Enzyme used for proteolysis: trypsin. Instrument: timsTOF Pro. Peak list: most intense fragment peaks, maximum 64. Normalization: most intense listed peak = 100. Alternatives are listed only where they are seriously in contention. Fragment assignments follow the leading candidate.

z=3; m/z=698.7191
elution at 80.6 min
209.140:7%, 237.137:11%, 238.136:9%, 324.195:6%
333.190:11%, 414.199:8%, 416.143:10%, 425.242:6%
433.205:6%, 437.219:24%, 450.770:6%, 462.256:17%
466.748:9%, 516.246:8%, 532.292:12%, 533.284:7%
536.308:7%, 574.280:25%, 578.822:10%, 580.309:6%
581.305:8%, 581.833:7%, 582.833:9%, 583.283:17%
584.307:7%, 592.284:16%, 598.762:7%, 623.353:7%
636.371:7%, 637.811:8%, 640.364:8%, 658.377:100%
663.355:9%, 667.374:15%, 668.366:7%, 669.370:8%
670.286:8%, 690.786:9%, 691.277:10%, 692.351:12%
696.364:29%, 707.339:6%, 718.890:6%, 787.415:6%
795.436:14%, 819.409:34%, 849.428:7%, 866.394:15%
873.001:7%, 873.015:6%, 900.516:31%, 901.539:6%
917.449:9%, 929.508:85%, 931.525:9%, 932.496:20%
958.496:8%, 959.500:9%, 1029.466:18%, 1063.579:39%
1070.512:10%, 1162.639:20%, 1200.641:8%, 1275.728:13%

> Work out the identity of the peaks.
  209.14 a2
  237.14 b2
  425.24 internal PVDL
  450.77 y7²⁺
  462.26 y4
  466.75 b10²⁺
  532.29 y8²⁺
  574.28 b7-H2O
  581.83 y9²⁺
  592.28 b7
  640.36 y6-H2O
  658.38 y6
  718.89 b13²⁺
  795.44 y13²⁺
  819.41 b9
  900.52 y7
  929.51 y17²⁺
  932.50 b10
  1063.58 y8
  1162.64 y9
  1275.73 y10

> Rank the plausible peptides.
HVPGGGSVQIVYK[+114.0429]PVDLSK [probable, 90%]

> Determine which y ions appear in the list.
y4, y6, y7, y8, y9, y10, y13 and y17.